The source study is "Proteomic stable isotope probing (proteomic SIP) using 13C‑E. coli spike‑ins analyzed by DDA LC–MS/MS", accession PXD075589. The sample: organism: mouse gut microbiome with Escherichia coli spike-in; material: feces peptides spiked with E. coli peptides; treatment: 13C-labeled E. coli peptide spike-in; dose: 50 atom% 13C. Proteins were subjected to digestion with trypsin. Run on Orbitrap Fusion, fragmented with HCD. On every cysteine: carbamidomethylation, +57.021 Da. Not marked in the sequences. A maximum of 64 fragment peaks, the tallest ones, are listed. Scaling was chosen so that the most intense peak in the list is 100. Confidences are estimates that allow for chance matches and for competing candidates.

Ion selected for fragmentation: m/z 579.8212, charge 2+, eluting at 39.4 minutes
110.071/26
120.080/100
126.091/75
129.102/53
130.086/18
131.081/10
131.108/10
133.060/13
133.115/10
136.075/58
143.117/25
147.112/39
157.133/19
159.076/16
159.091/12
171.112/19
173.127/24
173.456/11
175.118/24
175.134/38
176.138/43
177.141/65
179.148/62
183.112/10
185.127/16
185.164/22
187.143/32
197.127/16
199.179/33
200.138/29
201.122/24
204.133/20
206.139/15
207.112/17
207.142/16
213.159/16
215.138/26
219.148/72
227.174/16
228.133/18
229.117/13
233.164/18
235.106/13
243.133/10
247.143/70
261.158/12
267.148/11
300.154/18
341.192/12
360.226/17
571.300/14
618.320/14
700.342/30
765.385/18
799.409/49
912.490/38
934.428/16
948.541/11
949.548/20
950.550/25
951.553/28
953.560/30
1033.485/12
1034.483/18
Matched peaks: imm H 110.071, imm F 120.080, y1-H2O 129.102, y1-NH3 130.086, y1 147.112, a2 219.148, b2 247.143, y3 341.192, b3 360.226, y5 571.300, y6 700.342, y7 799.409, y8 912.490
Peptide call: VFIVEVMGHK
Confidence: confident, 99%
Close rivals: none
PTMs: none | Elemental formula: C54H87N13O13S | Monoisotopic mass: 1157.6267 Da | Backbone bonds with an ion: 6 of 9 | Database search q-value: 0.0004 | Residues the ladder does not order: V1-F2, V6-M7, G8-H9